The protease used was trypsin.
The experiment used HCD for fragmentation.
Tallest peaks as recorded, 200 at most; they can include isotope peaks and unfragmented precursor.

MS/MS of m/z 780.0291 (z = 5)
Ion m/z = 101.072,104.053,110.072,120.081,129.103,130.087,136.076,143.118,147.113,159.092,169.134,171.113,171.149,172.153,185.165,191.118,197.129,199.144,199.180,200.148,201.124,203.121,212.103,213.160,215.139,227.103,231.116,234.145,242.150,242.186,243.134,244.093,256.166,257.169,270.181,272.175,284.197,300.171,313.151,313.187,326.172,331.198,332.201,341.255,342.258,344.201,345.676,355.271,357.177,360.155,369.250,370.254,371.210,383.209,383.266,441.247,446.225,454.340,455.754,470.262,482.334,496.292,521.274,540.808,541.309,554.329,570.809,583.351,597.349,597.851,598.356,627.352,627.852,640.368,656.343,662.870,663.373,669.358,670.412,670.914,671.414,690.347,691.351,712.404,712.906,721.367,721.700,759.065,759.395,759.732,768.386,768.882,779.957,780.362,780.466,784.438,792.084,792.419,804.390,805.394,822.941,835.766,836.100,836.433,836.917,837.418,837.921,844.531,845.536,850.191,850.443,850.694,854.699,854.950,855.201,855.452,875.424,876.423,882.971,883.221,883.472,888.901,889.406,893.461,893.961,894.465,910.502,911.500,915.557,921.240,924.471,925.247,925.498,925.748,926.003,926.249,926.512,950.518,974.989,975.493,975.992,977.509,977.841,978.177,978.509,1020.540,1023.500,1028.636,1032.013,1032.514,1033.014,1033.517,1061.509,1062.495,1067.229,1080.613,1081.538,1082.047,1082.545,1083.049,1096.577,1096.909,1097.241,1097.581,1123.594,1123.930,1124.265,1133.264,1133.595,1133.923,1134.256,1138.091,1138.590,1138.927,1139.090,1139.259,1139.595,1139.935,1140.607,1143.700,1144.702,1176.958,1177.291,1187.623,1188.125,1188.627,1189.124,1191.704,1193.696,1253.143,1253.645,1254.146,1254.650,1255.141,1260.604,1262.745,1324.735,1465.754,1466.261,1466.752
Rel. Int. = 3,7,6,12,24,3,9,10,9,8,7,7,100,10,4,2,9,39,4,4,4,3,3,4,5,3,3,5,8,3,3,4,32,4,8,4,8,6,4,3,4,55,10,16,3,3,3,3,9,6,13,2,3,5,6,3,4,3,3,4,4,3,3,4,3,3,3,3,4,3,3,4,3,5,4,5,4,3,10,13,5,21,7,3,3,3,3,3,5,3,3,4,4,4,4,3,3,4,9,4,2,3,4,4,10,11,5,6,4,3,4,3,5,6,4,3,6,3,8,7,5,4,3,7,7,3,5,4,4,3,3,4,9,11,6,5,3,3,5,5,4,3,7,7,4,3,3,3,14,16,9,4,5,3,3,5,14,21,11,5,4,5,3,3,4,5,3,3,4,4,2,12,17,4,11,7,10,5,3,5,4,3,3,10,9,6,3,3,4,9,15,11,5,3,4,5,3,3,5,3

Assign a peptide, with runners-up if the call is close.
VVGLIQDLKPNTIMVLVNYIHFKAQWANPFDPSK
Confidence: almost certain, 99%

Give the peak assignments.
y1: 147.113
y2: 234.145
y3: 331.198
y4: 446.225
y6: 690.347
y6^2+: 345.676
y7: 804.390
y8: 875.424
y9: 1061.509
y11: 1260.604
y13^2+: 768.386
y14^2+: 836.917
y15^2+: 893.461
y16^2+: 974.989
y17^2+: 1032.013
y18^2+: 1081.538
y18^3+: 721.367
y19^2+: 1138.091
y19^3+: 759.065
y20^2+: 1187.623
y20^3+: 792.084
y21^2+: 1253.143
y21^3+: 835.766
y25^2+: 1465.754
y25^3+: 977.509
b2: 199.144
b3: 256.166
b4: 369.250
b5: 482.334
y1-H2O: 129.103
y1-NH3: 130.087
y3-H2O: 313.187
y17-NH3^2+: 1023.500
a2: 171.149
a4: 341.255
a5: 454.340
internal GL-CO: 143.118
internal GL: 171.113
internal VL-CO: 185.165
internal TI-H2O: 197.129
internal MV-CO: 203.121
internal PN: 212.103
internal VL: 213.160
internal TI: 215.139
internal MV: 231.116
internal IQ: 242.150
internal LK: 242.186
internal QD: 244.093
internal VGL: 270.181
internal GLI: 284.197
internal PNT: 313.151
internal IMV: 344.201
internal IQD: 357.177
internal PFD: 360.155
internal VGLI: 383.266
internal KPNT: 441.247
internal LIQD: 470.262
internal PNTIMV: 656.343
imm. Q: 101.072
imm. M: 104.053
imm. H: 110.072
imm. F: 120.081
imm. Y: 136.076
imm. W: 159.092
a2 isotope: 172.153
b2 isotope: 200.148
b3 isotope: 257.169
y3 isotope: 332.201
a4 isotope: 342.258
b4 isotope: 370.254
y6 isotope: 691.351
y18^3+ isotope: 721.700
y19^3+ isotope: 759.395
y19^3+ 2nd isotope: 759.732
y13^2+ isotope: 768.882
y20^3+ isotope: 792.419
y7 isotope: 805.394
y21^3+ isotope: 836.100
y21^3+ 2nd isotope: 836.433
y14^2+ isotope: 837.418
y14^2+ 2nd isotope: 837.921
y8 isotope: 876.423
y15^2+ isotope: 893.961
y15^2+ 2nd isotope: 894.465
y16^2+ isotope: 975.493
y16^2+ 2nd isotope: 975.992
y25^3+ isotope: 977.841
y25^3+ 2nd isotope: 978.177
y25^3+ 3rd isotope: 978.509
y17^2+ isotope: 1032.514
y17^2+ 2nd isotope: 1033.014
y17^2+ 3rd isotope: 1033.517
y18^2+ isotope: 1082.047
y18^2+ 2nd isotope: 1082.545
y18^2+ 3rd isotope: 1083.049
y19^2+ isotope: 1138.590
y19^2+ 2nd isotope: 1139.090
y19^2+ 3rd isotope: 1139.595
y20^2+ isotope: 1188.125
y20^2+ 2nd isotope: 1188.627
y20^2+ 3rd isotope: 1189.124
y21^2+ isotope: 1253.645
y21^2+ 2nd isotope: 1254.146
y21^2+ 3rd isotope: 1254.650
y25^2+ isotope: 1466.261
y25^2+ 2nd isotope: 1466.752

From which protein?
Thyroxine-binding globulin (SERPINA7, P05543), residues 185 to 218.